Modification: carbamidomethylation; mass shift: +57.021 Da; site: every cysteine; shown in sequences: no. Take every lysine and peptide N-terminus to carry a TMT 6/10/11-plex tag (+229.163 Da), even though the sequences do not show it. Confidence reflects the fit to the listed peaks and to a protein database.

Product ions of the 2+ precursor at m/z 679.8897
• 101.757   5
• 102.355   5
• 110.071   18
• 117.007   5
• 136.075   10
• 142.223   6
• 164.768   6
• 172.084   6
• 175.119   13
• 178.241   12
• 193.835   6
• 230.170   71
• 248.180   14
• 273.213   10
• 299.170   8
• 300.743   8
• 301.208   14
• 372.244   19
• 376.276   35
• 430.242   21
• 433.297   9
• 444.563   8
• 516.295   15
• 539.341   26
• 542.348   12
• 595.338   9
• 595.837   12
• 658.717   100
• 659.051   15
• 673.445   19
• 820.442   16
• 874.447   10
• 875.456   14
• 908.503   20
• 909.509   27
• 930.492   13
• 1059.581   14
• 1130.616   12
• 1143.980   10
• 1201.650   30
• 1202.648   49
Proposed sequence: AALGYDYK
Probability: 0.99
PTMs: only the fixed ones
Molecular formula: C58[13C]8H101N11[15N]2O17
Precursor error: +0.1 ppm
Share of listed intensity explained: 31%
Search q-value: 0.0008
Source protein: SH3 domain-containing protein (HCLS1, A0ABI7YSE6)
Protein positions: 171-178
Taxon: Felis catus
Neutral mass: 1357.765 Da
Order taken from the database: Y5-D6
Assigned peaks:
intact tag 230.170
y1 376.276
y2 539.341
b2 372.244
b6 820.442
b1 301.208
b4 542.348
y5 874.447
a1 273.213
immonium Y 136.075

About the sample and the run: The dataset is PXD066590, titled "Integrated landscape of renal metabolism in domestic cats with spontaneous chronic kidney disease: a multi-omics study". Sampled organism(s): Felis catus. Recorded for this sample: material: kidney medulla. The proteins were cleaved with trypsin. Instrument | Orbitrap Fusion Lumos.